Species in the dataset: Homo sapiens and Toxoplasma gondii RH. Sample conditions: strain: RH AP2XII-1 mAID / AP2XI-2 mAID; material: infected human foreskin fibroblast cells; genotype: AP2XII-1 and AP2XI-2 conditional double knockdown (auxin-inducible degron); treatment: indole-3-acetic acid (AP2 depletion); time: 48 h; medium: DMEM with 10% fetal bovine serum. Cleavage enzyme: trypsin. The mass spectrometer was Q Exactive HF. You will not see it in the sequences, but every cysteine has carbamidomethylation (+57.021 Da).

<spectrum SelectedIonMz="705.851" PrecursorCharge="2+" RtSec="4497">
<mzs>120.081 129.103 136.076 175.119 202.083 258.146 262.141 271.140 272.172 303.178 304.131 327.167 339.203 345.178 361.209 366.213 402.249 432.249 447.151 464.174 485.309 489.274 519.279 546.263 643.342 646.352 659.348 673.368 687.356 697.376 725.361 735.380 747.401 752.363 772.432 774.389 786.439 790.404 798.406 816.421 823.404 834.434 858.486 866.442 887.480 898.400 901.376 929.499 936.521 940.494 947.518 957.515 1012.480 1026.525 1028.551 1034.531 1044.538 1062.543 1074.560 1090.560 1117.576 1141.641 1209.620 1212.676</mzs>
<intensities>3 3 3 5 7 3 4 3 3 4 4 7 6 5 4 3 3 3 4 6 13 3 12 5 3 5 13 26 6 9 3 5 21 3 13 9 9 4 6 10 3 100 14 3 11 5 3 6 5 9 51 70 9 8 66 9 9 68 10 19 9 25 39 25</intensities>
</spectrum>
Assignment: SNFDISTQTIER (very high, 99%)
Modified residues: none | Theoretical neutral mass: 1409.6787 Da | Intensity explained: 40% | Bond coverage: 7 of 11 | From protein: Exosome complex exonuclease, putative (BN1205_065700, B9Q7M0) | Protein's organism: Toxoplasma gondii
Peak identities: 175.12 y1 | 646.35 y5 | 747.40 y6 | 834.43 y7 | 947.52 y8 | 1062.54 y9 | 1209.62 y10 | 202.08 b2 | 464.17 b4 | 816.42 y7-18 | 929.50 y8-18 | 1044.54 y9-18 | 447.15 b4-17 | 120.08 Imm-F
Another precursor seems to contribute: QAALAGQILNEQR, charge 2, m/z 706.39; its peaks: 271.14 b3 | 303.18 y2 | 546.26 y4 | 659.35 y5 | 772.43 y6 | 957.52 y8 | 1028.55 y9 | 1141.64 y10 | 1212.68 y11